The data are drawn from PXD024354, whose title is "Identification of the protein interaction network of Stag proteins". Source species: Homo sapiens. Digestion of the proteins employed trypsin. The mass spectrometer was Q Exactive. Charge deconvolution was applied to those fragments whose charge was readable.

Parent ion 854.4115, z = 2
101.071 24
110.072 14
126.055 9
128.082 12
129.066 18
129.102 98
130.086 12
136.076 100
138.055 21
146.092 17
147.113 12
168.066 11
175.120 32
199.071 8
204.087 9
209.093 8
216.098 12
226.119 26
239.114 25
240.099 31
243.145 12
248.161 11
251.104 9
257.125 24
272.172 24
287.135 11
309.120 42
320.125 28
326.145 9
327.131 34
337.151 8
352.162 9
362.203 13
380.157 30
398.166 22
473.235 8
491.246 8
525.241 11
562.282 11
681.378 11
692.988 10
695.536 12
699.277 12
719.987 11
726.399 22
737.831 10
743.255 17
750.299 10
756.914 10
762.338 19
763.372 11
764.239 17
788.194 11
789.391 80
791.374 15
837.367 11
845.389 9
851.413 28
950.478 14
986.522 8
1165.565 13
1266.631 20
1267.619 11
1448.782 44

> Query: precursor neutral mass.
1706.808 Da, from (m/z − 1.00728) × 2.

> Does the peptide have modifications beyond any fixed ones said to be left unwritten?
None.

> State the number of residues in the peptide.
The peptide has 16 residues.

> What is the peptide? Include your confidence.
  QQSAQSQVSTTAENKT: high, 99%

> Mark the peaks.
a1	101.071
b2-H2O	239.114
b2-NH3	240.099
y2	248.161
b2	257.125
QSA internal	287.135
b3-H2O	326.145
b3-NH3	327.131
y3	362.203
b4-NH3	398.166
y4-H2O	473.235
y4	491.246
b5-H2O	525.241
y5	562.282
y8	851.413
y9	950.478
y11	1165.565